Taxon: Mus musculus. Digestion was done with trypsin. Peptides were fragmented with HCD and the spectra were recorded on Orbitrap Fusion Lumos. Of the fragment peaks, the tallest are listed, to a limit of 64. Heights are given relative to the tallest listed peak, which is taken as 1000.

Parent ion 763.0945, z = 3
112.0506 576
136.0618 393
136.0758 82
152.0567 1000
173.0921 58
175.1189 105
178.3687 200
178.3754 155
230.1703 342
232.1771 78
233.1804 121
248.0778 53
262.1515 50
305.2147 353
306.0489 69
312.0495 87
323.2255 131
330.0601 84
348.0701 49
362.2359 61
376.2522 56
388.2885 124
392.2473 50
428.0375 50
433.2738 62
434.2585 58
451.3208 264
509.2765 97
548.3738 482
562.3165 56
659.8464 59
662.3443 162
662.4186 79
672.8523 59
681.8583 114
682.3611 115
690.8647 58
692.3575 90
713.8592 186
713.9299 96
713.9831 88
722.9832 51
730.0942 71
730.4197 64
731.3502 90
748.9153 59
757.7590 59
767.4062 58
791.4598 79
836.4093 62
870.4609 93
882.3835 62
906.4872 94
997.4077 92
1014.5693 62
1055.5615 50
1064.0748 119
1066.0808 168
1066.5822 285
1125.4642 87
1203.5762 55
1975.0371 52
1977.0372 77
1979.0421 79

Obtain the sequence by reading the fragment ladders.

The precursor at m/z 763.0945 with charge 3+ has a neutral mass of 2286.262 Da.

Series: y; read from: C-terminus; start: water plus a proton (19.018):
y1 451.3208: +432.3030 = K(+304.21)
y2 548.3738: +97.0530 = P
y3 662.4186: +114.0448 = N
y4 791.4598: +129.0412 = E
y5 906.4872: +115.0274 = D
Going from the last y ion to the whole peptide (MH+): 1380.78 = unidentified residues

b ladder from the N-terminus, baseline proton = 1.007:
b1 362.2359: +361.2286 = G with the terminal +304.21
b2 433.2738: +71.0379 = A
b4 662.3443: +229.0705 = a mass that would fit D + N
b6 836.4093: +174.0650 = perhaps S + S

The complement of y 906.4872 lies 545.38 from b 836.4093: a mass that would fit K(+304.21) + L/I

What the steps support is (+304.21)-GA[229.0705 Da][174.0650 Da][545.38 Da]DENPK(+304.21); they leave the rest open.

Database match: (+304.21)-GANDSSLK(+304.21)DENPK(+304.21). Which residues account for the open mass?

The gap of 229.0705 is ND, calculated 229.070.
The gap of 174.0650 is SS, calculated 174.064.
The gap of 545.38 is LK(+304.21), calculated 545.386.
The whole peptide comes to 2286.264 Da, against 2286.262 measured.

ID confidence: secure
Fragment assignments: 548.3738 is y2 | 305.2147 is whole tag | 451.3208 is y1 | 662.3443 is b4 | 906.4872 is y5 | 870.4609 is b11++ | 662.4186 is y3 | 791.4598 is y4 | 433.2738 is b2 | 836.4093 is b6 | 362.2359 is b1 | 748.9153 is b9++